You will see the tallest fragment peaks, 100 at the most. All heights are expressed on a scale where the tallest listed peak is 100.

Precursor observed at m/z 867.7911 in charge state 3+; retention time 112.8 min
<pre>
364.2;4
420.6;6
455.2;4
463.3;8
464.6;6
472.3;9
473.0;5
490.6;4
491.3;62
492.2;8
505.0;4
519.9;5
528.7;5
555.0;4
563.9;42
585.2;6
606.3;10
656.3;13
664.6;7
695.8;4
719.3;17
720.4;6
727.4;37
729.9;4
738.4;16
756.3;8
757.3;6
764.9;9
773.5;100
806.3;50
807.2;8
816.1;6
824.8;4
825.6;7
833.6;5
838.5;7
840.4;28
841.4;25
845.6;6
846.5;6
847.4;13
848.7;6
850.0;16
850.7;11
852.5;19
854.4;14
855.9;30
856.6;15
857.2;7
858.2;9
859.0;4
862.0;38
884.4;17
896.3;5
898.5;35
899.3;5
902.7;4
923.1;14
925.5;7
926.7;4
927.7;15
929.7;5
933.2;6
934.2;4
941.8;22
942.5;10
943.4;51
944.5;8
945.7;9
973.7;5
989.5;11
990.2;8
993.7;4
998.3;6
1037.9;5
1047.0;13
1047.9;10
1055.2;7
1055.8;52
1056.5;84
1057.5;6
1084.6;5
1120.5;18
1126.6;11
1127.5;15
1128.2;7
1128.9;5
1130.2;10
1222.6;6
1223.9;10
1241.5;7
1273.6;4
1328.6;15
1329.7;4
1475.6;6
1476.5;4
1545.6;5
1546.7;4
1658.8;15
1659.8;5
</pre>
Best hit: [TMT6plex]-LNQAAISQAFSNALHSLDGATSR (99%)
Modified residues: a TMT 6/10/11-plex tag on the N-terminus; Molecular formula: C108[13C]4H182N33[15N]O37; Precursor mass error: +0.2 ppm; Explained intensity: 63%; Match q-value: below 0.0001; Protein match: Astrotactin-1 (Astn1, Q61137); Location: 828-850; Order not shown by the fragments: N2-Q3, S7-A9, T21-R23
Assigned peaks:
773.5,b(13)(2+)
1056.5,y(10)
491.3,y(5)
1055.8,b(18)(2+)
943.4,y(9)
806.3,y(8)
563.9,b(9)(2+) or y(11)(2+)
862.0,parent-H2O(3+)
727.4,b(5)
898.5,b(15)(2+)
840.4,b(6)
941.8,b(16)(2+)
1120.5,b(20)(2+)
719.3,y(7)
738.4,y(14)(2+) or b(12)(2+)
1328.6,y(13)
1658.8,b(14)
1127.5,y(11)
1047.0,b(18)-H2O(2+)
989.5,b(17)-H2O(2+)
1126.6,b(9)
606.3,y(6)
1130.2,y(22)(2+)
472.3,y(9)(2+)
944.5,y(9) 13C
807.2,y(8) 13C
492.2,y(5) 13C
1241.5,y(12)
925.5,y(9)-H2O
1057.5,y(10) 13C
585.2,b(3)
720.4,y(7) 13C
1475.6,y(14)
1084.6,b(19)(2+)
1659.8,b(14) 13C
1329.7,y(13) 13C
1273.6,b(10)
1476.5,y(14) 13C

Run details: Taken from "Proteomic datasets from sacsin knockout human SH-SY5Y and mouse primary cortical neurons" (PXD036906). Species of origin: Mus musculus. Proteolysis: trypsin. Dissociation method: CID. The fragment scans are low resolution (about ±0.5 m/z).